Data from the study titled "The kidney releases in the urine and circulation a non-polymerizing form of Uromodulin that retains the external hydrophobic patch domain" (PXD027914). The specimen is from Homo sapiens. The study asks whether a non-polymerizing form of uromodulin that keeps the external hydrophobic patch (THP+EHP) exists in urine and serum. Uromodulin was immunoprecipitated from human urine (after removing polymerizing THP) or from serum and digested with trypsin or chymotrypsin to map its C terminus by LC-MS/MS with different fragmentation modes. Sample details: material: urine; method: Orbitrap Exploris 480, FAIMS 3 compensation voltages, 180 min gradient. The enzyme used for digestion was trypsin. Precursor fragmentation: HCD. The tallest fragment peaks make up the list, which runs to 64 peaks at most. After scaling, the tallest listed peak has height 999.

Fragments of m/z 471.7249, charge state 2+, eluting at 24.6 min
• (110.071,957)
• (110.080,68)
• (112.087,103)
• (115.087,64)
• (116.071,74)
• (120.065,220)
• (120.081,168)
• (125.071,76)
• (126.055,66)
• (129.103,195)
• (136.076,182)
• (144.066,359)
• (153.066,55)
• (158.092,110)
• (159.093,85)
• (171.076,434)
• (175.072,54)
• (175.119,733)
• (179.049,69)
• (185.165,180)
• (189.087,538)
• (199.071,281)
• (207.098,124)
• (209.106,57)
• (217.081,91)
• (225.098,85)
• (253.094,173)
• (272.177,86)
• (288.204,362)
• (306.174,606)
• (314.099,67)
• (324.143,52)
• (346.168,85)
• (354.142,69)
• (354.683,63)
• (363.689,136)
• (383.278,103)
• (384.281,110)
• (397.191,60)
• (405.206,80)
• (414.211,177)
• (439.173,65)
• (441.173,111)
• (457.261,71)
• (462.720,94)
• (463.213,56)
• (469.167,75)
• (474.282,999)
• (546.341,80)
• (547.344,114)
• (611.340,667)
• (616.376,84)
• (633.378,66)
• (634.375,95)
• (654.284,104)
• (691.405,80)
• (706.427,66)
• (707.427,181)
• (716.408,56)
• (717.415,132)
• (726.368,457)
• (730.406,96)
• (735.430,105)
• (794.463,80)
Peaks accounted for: 110.071 is Imm-H, 112.087 is Imm-R-NH3, 158.092 is y(1)-NH3, 159.093 is Imm-W, 175.119 is y(1), 189.087 is a(2), 199.071 is b(2)-H2O, 217.081 is b(2), 225.098 is internal DH-CO, 253.094 is internal DH, 288.204 is y(2), 306.174 is y(4)^2, 314.099 is b(3)-H2O, 324.143 is internal HW, 354.142 is internal TDH, 354.683 is y(5)-H2O^2, 363.689 is y(5)^2, 405.206 is y(6)-H2O^2, 414.211 is y(6)^2, 439.173 is internal DHW, 441.173 is a(4), 462.720 is p-H2O^2, 463.213 is p-NH3^2, 469.167 is b(4), 474.282 is y(3), 611.340 is y(4), 726.368 is y(5)
Candidate peptides:
  DTDHWLR, 0.99
Modified residues: none
Monoisotopic mass: 941.4355 Da
Bonds covered: 6 of 6
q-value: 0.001
Source protein: Ephrin type-A receptor 1 (EPHA1, P21709)
Species: Homo sapiens
Measured neutral mass: 941.435 Da